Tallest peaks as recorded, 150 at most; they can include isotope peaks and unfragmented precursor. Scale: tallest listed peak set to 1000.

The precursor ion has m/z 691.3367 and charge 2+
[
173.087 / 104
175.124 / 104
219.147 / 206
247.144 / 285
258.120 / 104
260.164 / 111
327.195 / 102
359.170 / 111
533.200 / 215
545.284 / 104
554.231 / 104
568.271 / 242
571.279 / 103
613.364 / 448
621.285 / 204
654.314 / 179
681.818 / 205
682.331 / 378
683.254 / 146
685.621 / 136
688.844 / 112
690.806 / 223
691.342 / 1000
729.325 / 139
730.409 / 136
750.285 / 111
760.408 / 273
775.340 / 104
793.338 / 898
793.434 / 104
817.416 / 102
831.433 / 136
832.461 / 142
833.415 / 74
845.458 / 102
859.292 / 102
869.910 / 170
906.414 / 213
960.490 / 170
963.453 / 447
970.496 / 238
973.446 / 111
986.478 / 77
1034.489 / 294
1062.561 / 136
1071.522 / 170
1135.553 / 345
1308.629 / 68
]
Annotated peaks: 691.342 -> parent++ | 793.338 -> y7+ | 963.453 -> y9+ | 682.331 -> parent-H2O++ | 1135.553 -> y11+ | 1034.489 -> y10+ | 247.144 -> b2+ | 568.271 -> y11++ | 970.496 -> y10-CH4SO+ | 906.414 -> y8+ | 219.147 -> a2+ | 621.285 -> y5+ | 175.124 -> y1+ | 775.340 -> y7-H2O+
Peptide: FVTAGLGDDAM[Oxidation]LR
Reliability: 99%
Runners-up: none in contention
PTMs: oxidation on M11 | Elemental formula: C59H96N16O20S | Calculated monoisotopic mass: 1380.6708 Da | Share of listed intensity explained: 51% | Cleavages seen: 7 of 12 | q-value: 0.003 | Protein: Ecotin (eco, A6TBS4) | Species: Klebsiella pneumoniae | Observed mass: 1380.659 Da | Residues whose order the peaks leave open: F1-V2, G7-D8, D9-L12

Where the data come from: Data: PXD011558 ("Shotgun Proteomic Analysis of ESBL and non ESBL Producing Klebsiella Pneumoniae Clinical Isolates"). The sample material stems from Klebsiella pneumoniae subsp. pneumoniae KP5-1. enzyme=trypsin. The experiment used TripleTOF 5600 as its mass spectrometer.